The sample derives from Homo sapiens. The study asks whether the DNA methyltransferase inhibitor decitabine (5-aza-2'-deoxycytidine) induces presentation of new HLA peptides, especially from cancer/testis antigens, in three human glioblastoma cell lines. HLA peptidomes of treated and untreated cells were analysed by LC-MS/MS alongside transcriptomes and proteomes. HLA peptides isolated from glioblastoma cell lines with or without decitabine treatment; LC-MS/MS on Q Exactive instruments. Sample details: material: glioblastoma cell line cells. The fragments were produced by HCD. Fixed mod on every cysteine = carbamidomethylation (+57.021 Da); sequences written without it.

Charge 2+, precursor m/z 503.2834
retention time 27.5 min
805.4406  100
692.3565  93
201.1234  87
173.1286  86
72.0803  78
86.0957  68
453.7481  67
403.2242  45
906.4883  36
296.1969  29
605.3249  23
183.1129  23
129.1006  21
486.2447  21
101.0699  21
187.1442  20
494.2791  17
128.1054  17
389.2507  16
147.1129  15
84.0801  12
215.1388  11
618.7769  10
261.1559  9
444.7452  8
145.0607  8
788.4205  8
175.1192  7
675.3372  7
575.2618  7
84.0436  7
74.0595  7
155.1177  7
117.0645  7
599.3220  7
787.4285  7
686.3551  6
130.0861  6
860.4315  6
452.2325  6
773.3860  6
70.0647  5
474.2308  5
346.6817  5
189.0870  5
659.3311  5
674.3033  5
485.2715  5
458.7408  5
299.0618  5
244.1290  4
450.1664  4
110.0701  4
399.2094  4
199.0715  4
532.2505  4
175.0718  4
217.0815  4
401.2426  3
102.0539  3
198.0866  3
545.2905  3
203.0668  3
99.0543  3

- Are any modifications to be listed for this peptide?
  No reportable modification.

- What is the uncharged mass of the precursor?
  1004.552 Da, which is the difference m/z − 1.00728 multiplied by 2.

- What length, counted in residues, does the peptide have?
  The peptide is 9 residues long.

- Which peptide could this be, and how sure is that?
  {"VTLSTDKNK": "99%"}

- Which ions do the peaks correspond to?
  imm(V): 72.08
imm(T): 74.06
imm(K-NH3): 84.08
imm(L/I): 86.10
y1-H2O: 129.10
y1-NH3: 130.09
y1: 147.11
a2: 173.13
b2-H2O: 183.11
internal TL-CO: 187.14
internal ST: 189.09
internal TD-H2O: 199.07
b2: 201.12
internal TL: 215.14
internal TD: 217.08
y2-NH3: 244.13
y2: 261.16
b3-H2O: 296.20
y6++: 346.68
y3: 389.25
b4: 401.24
y7++: 403.22
y8-H2O++: 444.75
y8++: 453.75
prec-H2O++: 494.28
y5: 605.32
y6-NH3: 675.34
y6: 692.36
y7-H2O: 787.43
y7-NH3: 788.42
y7: 805.44
y8: 906.49

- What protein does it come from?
  Isoleucine--tRNA ligase, cytoplasmic (IARS1, P41252), residues 879 to 887.

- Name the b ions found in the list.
  b2 and b4.